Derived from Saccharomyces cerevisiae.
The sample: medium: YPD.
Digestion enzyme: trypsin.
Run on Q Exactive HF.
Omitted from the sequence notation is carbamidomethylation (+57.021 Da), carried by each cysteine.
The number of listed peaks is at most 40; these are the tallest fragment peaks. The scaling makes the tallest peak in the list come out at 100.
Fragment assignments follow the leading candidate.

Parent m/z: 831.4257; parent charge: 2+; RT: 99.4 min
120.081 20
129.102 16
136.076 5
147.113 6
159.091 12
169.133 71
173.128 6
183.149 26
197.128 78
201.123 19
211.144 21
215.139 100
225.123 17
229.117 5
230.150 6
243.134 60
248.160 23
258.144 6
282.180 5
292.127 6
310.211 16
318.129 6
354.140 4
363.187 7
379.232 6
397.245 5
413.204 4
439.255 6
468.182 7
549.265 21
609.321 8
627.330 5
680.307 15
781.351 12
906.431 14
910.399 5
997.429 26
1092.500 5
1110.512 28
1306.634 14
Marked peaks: y1-H2O 129.102 | y1 147.113 | imm. W 159.091 | int PV-CO 169.133 | int LS-CO 173.128 | int IP-CO 183.149 | int PV 197.128 | int LS 201.123 | int IP 211.144 | a2 215.139 | b2-H2O 225.123 | y2-H2O 230.150 | b2 243.134 | y2 248.160 | int IPV 310.211 | int MW 318.129 | y3 363.187 | int PVLS 397.245 | y4 549.265 | int PVLSET 627.330 | y5 680.307 | y6 781.351 | y7 910.399 | y8 997.429 | y9-H2O 1092.500 | y9 1110.512 | y11 1306.634
Peptide candidates:
  ELIPVLSETMWDTK - firm, 99%
Mods: none; Monoisotopic mass: 1660.8382 Da; Precursor mass error: -0.8 ppm; Cleavages seen: 11 of 13; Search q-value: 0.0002; Source protein: Elongation factor 3A (YEF3, P16521); Residues: 170-183; Protein's organism: Saccharomyces cerevisiae; Precursor neutral mass: 1660.837 Da; Specificity: one end was not made by the enzyme; Residues whose order the peaks leave open: E1-L2, P4-V5